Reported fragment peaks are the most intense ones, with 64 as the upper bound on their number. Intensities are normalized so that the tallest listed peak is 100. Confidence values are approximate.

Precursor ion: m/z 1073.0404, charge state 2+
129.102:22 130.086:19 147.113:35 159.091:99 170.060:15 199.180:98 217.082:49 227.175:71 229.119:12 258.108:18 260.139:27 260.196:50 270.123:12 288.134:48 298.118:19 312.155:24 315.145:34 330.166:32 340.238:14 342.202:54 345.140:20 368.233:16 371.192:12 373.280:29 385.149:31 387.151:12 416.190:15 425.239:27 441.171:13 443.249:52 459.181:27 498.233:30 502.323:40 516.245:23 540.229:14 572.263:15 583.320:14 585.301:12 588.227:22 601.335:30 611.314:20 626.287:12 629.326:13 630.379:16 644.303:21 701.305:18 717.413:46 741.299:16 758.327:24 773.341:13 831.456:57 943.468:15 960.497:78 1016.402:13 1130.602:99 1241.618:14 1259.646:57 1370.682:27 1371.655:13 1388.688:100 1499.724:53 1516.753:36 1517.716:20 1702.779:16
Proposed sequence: ILDTWQEEGIENSQEILK [99%]
Modified residues: none
Molecular formula: C94H149N23O34
Calculated monoisotopic mass: 2144.0637 Da
Error: +1.2 ppm
Intensity explained: 81%
Protein's organism: Homo sapiens
Explained peaks:
129.10	y1-H2O
130.09	y1-NH3
147.11	y1
159.09	immonium W
199.18	a2
217.08	int. DT
227.18	b2
229.12	int. LD
258.11	int. QE
260.14	int. TW-CO
260.20	y2
270.12	int. TW-H2O
288.13	int. TW
312.16	int. LDT-H2O
315.15	int. WQ
330.17	int. LDT
342.20	b3
345.14	int. SQE
371.19	int. QEI
373.28	y3
387.15	int. QEE
416.19	int. TWQ
425.24	b4-H2O
443.25	b4
459.18	int. ENSQ
502.32	y4
516.25	int. LDTW
601.34	a5
611.31	b5-H2O
629.33	b5
630.38	y5
717.41	y6
831.46	y7
943.47	y8-NH3
960.50	y8
1130.60	y10
1259.65	y11
1370.68	y12-H2O
1371.66	y12-NH3
1388.69	y12
1499.72	y13-NH3
1516.75	y13

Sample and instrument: The sample was prepared from Homo sapiens. Sample conditions: clinical group: histologically normal; time: adult; material: B cells; extract: basic reversed-phase peptide fractionation; method: basic reversed-phase fractionation, LTQ Orbitrap Elite; fraction: 10. The peptides come from proteins digested with trypsin. The data were collected using HCD fragmentation.